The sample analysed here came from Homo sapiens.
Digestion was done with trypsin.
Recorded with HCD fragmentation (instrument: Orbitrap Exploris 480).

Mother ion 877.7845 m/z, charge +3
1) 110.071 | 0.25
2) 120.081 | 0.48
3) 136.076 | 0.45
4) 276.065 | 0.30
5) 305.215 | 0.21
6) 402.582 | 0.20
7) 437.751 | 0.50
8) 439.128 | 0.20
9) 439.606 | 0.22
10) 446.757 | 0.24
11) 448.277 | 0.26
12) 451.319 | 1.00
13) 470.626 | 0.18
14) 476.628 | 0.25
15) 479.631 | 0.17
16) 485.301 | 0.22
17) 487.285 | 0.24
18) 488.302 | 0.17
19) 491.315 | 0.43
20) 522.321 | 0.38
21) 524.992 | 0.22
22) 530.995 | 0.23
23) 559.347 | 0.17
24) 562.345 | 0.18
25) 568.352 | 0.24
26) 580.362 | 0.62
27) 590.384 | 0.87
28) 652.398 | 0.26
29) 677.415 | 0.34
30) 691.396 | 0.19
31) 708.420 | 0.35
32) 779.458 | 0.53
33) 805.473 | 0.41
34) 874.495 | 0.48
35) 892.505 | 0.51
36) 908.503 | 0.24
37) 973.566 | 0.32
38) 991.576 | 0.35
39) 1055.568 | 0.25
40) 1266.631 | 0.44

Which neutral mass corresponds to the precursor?
2630.332 Da, the result of (m/z minus 1.00728) times 3.

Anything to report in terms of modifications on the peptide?
Yes, specifically a TMTpro tag on the N-terminus, carbamidomethylation on C8 and a TMTpro tag on K17.

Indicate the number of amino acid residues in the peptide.
17 residues.

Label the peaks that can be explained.
y1 +K[+304.2071] 451.319 | y2 +E 580.362 | y3 +Q 708.420 | y4 +A 779.458 | y5 +E 908.503 | y6 +F 1055.568 | b2 +[+304.2071]-SV 491.315 | b3 +V 590.384 | b4 +S 677.415 | b5 +Q 805.473 | b6 +S 892.505 | b7 +V 991.576 | b9 +C[+57.0215]D 1266.631 | y3-17 691.396 | b6-18 874.495 | b7-18 973.566 | internal-C[+57.0215]D 276.065 | internal-C[+57.0215]DY 439.128 | F immonium 120.081 | Y immonium 136.076 | tag ion 305.215

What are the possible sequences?
[+304.2071]-SVVSQSVC[+57.0215]DYFFEAQEK[+304.2071] (confident)

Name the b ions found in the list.
b2, b3, b4, b5, b6, b7 and b9.

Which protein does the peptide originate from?
AP-3 complex subunit mu-1 (AP3M1, Q9Y2T2), residues 22 to 38.